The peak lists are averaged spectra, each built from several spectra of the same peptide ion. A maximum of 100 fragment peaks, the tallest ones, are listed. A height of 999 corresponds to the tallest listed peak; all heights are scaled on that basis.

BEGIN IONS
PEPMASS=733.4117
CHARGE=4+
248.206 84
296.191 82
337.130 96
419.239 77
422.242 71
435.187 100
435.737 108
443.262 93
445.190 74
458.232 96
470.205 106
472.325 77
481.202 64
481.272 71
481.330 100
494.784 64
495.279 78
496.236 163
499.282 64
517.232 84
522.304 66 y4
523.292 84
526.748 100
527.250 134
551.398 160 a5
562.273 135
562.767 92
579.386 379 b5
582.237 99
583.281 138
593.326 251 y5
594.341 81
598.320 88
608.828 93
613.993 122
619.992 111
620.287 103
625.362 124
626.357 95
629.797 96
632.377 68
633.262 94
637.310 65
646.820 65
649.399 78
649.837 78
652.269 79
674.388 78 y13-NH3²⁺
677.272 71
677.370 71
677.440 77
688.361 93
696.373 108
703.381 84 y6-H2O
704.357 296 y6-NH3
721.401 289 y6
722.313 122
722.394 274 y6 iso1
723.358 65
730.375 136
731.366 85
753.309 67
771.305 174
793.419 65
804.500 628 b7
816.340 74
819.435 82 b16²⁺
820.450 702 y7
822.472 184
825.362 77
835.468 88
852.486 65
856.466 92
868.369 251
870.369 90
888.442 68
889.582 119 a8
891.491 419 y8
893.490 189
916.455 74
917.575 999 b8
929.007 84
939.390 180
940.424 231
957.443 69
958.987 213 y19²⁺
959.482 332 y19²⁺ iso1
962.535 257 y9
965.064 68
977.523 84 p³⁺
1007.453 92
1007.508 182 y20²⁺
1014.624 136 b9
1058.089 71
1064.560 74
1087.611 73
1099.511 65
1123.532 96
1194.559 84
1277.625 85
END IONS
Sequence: IRPLVPQLPPPGEDGAFALAAVQATVFR
Assignment confidence: 90%
Chemical formula: C136H216N36O36
Monoisotopic mass: 2929.6178 Da
Bond coverage: 11 of 27

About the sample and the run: Organism of origin: Zea mays. Precursor fragmentation: CID.